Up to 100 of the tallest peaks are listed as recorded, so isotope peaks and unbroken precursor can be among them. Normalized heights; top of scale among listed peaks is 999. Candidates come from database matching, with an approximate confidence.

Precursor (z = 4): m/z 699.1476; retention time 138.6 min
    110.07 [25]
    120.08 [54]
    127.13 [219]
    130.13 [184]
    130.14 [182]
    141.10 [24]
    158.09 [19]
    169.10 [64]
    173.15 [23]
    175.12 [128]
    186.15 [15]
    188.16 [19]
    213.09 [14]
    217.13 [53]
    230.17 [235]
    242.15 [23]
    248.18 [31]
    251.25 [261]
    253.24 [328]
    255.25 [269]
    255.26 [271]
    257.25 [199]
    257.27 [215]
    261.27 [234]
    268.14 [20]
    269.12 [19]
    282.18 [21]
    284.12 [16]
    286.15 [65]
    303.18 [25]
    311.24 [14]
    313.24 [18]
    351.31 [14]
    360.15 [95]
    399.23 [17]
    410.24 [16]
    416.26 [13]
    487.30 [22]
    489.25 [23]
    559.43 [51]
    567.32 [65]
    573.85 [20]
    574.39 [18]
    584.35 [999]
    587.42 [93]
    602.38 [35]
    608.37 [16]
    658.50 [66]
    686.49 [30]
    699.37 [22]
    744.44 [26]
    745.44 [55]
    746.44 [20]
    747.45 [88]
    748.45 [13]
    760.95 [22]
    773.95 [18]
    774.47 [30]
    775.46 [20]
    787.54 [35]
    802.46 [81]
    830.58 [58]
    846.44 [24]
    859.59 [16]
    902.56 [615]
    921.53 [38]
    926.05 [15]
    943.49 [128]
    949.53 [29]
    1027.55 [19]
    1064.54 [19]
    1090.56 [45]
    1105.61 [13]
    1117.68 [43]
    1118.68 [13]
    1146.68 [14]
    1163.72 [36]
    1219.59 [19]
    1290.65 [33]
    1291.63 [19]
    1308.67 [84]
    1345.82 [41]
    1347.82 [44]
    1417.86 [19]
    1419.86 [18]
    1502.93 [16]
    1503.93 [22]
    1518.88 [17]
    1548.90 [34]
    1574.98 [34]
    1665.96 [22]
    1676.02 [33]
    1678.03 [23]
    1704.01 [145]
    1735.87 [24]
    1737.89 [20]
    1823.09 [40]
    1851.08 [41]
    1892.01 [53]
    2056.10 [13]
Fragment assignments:
y1	175.12
y2	303.18
y3	416.26
y4	487.30
y5	584.35
y7	846.44
y8	943.49
y9	1090.56
y10	1219.59
y11	1290.65
y14	1892.01
b1	587.42
b2	686.49
b3	787.54
b4	902.56
b6	1146.68
b6++	573.85
b7	1503.93
b8	1574.98
b9	1704.01
b10	1851.08
b10++	926.05
b13++	1105.61
y1-NH3	158.09
y2-NH3	286.15
y3-NH3	399.23
y5-NH3	567.32
a1	559.43
a2	658.50
a9	1676.02
a10	1823.09
internal PA-CO	141.10
internal PA	169.10
internal DP	213.09
internal IQ	242.15
internal PAI	282.18
internal DPA	284.12
internal DPF	360.15
internal PAIQ	410.24
internal PFK(+229.16)	602.38
internal PFK(+229.16)AE	802.46
internal PFK(+229.16)AEF	949.53
imm F	120.08
tag ion	230.17
reporter	127.13
reporter	130.13
reporter	130.14
Leading candidate: (+229.16)-K(+229.16)VTDPFK(+229.16)AEFPFDPAIQR (99%)
PTMs: a TMT 6/10/11-plex tag on the N-terminus, a TMT 6/10/11-plex tag on K1 and a TMT 6/10/11-plex tag on K7
Backbone bonds with an ion: 15 of 17
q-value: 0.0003
Taxon: Mytilus galloprovincialis

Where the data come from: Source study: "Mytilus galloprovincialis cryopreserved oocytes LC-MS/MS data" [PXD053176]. organism=Mytilus galloprovincialis. Digestion enzyme: trypsin. The spectra were recorded on LTQ Orbitrap Elite.